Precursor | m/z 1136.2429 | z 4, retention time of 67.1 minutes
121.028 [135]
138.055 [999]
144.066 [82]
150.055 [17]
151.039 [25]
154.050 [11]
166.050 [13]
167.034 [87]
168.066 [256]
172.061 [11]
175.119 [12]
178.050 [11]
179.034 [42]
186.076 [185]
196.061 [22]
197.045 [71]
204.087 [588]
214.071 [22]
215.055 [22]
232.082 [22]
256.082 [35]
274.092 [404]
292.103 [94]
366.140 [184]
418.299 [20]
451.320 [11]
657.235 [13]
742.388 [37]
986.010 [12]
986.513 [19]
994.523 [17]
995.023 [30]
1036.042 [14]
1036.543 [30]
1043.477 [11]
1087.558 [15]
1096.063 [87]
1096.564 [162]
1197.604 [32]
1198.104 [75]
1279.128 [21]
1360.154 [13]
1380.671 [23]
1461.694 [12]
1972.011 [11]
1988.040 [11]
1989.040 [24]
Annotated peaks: oxonium HexNAc fragment = 138.055; oxonium HexNAc = 204.087; oxonium NeuAc-H2O = 274.092; oxonium HexNAc-2H2O = 168.066; oxonium HexNAc-H2O = 186.076; oxonium HexHexNAc = 366.140; Y1++ 13C = 1096.564; oxonium NeuAc = 292.103; Y1++ = 1096.063; oxonium HexNAc fragment = 144.066; Y2++ 13C = 1198.104; y5+ = 742.388; Y2++ = 1197.604; Y0++ 13C = 995.023; Y0+ 13C = 1989.040; b1+ = 418.299; Y0++ = 994.523; oxonium HexHexNAcNeuAc = 657.235; y1+ = 175.119; y8+ = 1043.477; Y0+ = 1988.040
Ranking:
1) [TMTpro]-LANLTQGEDQYYLR with an N-glycan of about 2554 Da, composition not settled | 0.90

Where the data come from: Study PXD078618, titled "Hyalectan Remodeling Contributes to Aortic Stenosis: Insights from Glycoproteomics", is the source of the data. Biological source: Homo sapiens. Sample details: material: aortic valve leaflet; extract: guanidine HCl extract, glycopeptide enriched (HILIC-Z); multiplexed groups: control valve, noncalcified and calcified regions of diseased valve, pooled reference. Protein digestion was performed with trypsin. Instrument and fragmentation method: Orbitrap Ascend, HCD.